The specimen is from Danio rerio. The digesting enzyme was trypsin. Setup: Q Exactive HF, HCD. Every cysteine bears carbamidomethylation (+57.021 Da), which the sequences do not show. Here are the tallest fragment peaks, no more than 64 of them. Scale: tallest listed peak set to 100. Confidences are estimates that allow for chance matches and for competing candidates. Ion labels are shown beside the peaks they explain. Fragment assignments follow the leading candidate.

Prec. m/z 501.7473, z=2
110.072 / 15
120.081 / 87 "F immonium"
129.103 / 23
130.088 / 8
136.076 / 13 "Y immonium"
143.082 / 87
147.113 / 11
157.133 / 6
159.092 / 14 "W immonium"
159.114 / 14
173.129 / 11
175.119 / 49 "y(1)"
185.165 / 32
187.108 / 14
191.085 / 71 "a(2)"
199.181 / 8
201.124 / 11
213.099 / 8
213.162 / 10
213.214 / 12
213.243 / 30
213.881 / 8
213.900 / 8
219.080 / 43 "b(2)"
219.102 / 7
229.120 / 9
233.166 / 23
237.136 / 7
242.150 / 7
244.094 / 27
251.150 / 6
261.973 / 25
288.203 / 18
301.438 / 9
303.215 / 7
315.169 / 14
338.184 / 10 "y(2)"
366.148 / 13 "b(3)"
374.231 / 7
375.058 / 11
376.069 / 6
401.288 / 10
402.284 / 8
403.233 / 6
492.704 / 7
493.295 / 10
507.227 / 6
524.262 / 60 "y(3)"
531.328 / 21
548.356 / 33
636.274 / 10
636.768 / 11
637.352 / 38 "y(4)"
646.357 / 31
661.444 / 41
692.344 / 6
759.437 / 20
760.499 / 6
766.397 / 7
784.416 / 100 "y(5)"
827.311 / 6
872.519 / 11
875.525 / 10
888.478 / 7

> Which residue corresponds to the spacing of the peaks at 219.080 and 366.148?
Peak-to-peak difference 147.068; matches phenylalanine (F), residue mass 147.068.

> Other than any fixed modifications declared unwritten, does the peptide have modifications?
No modifications to list.

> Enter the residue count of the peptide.
Length: 7 residues.

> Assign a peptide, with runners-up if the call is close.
{"SMFIWYR": "very strong"}

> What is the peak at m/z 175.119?
Ion y(1) is the peak at m/z 175.119: the last residue (R), charge 1+.

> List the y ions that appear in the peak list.
y1, y2, y3, y4 and y5.

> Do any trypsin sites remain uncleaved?
There are none.